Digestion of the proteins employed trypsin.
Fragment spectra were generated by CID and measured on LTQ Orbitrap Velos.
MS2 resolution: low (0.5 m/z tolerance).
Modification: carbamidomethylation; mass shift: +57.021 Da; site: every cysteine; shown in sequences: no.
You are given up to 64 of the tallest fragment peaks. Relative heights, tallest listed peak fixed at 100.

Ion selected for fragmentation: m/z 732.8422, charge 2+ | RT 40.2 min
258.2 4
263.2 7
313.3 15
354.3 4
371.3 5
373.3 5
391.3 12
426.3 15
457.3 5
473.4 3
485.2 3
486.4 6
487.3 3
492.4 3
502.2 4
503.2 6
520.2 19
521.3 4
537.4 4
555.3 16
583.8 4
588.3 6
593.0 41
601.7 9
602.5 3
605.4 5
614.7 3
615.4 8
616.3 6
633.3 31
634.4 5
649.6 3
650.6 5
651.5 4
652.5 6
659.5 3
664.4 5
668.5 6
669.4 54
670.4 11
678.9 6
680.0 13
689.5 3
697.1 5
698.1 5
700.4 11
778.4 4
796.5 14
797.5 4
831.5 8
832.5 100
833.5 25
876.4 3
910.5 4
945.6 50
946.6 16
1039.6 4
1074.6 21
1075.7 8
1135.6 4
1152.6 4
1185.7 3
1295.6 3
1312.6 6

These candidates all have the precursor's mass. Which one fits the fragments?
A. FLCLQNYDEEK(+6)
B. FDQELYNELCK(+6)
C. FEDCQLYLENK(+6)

Candidate B, FDQELYNELCK(+6).

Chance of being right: 0.99
Annotation: 313.3 (y2), 426.3 (y3), 555.3 (y4), 669.4 (y5), 832.5 (y6), 945.6 (y7), 473.4 (y7^2+), 1074.6 (y8), 601.7 (y9^2+), 659.5 (y10^2+), 263.2 (b2), 391.3 (b3), 520.2 (b4), 633.3 (b5), 796.5 (b6), 910.5 (b7), 1039.6 (b8), 1152.6 (b9), 1312.6 (b10), 537.4 (y4-H2O), 652.5 (y5-NH3), 1185.7 (y9-NH3), 593.0 (y9-H2O^2+), 373.3 (b3-H2O), 502.2 (b4-H2O), 503.2 (b4-NH3), 615.4 (b5-H2O), 778.4 (b6-H2O), 1135.6 (b9-NH3), 1295.6 (b10-NH3), 492.4 (a4), 605.4 (a5), 521.3 (b4 M+1), 634.4 (b5 M+1), 670.4 (y5 M+1), 797.5 (b6 M+1), 833.5 (y6 M+1), 946.6 (y7 M+1), 1075.7 (y8 M+1)